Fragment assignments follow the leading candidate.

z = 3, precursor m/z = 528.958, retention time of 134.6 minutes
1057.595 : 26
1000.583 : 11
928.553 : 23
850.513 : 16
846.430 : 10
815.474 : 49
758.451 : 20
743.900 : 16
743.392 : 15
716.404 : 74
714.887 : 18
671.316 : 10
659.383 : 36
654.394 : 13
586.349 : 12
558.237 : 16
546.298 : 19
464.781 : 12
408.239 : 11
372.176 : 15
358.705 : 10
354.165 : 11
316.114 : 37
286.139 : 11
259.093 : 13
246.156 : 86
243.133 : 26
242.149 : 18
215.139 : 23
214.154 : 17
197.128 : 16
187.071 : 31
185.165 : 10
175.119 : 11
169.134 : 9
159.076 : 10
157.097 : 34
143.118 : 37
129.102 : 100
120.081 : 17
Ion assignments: 175.12 -> y_1, 246.16 -> y_2, 546.30 -> y_4, 659.38 -> y_5, 716.40 -> y_6, 358.71 -> y_6^2+, 815.47 -> y_7, 408.24 -> y_7^2+, 928.55 -> y_8, 464.78 -> y_8^2+, 1057.60 -> y_9, 714.89 -> y_12^2+, 743.39 -> y_13^2+, 157.10 -> b_2, 286.14 -> b_3, 129.10 -> a_2, 159.08 -> int. GE-CO, 187.07 -> int. GE, 215.14 -> int. EI-CO, 243.13 -> int. EI, 259.09 -> int. EE, 316.11 -> int. GEE, 354.17 -> int. EEI-H2O, 372.18 -> int. EEI, 743.90 -> y_13^2+ isotope
ID: VGEEIEIVGIK[+57.0215]DAR (55%); VGEEIEIVGIKD[+57.0215]AR (20%)
Too few site-determining ions to place the modification firmly.
Neutral mass: 1583.852 Da

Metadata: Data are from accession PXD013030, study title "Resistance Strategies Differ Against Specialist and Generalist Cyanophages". Experimental condition: organism: Synechococcus; treatment: cyanophage infection. Proteolysis was carried out with trypsin. Instrument: Q Exactive; fragmentation: HCD.